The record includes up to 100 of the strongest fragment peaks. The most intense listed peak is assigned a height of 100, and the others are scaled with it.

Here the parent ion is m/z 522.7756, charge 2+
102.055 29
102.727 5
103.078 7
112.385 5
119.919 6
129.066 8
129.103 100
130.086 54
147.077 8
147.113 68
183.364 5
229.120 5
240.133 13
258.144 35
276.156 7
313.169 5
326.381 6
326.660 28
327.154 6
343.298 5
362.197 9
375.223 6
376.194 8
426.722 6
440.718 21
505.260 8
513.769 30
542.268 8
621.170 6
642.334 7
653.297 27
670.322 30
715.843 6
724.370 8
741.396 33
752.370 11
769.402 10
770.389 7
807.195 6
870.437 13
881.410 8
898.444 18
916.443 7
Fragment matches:
147.113,y_1+ +K
276.156,y_2+ +E
375.223,y_3+ +V
542.268,b_4+
670.322,b_5+ +Q
769.402,b_6+ +V
898.444,b_7+ +E
129.103,y_1-H2O+
130.086,y_1-NH3+
258.144,y_2-H2O+
653.297,b_5-NH3+
326.660,b_5-H2O++
327.154,b_5-NH3++
752.370,b_6-NH3+
376.194,b_6-H2O++
881.410,b_7-NH3+
440.718,b_7-H2O++
642.334,a_5+
741.396,a_6+
870.437,a_7+
513.769,precursor-H2O++
229.120,internal VE
102.055,imm(E)
Potential peptides:
1. QQREQVEK	fairly high
Chemical formula: C42H73N15O16; Monoisotopic mass: 1043.5360 Da; Cleavages seen: 4 of 7; Protein: Splicing factor, proline- and glutamine-rich (SFPQ, P23246); Location: 503-510; Protein's organism: Homo sapiens; Observed mass: 1043.537 Da; Order taken from the database: Q1-E4

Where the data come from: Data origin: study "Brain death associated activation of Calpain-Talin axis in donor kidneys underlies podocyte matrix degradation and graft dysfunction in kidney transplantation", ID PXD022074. Taxonomy: Homo sapiens. Sample conditions: run type: fraction series; material: kidney cortex biopsy, pooled; fraction: gel slice 08. Proteolytic enzyme: trypsin. Spectra were acquired on Q Exactive HF.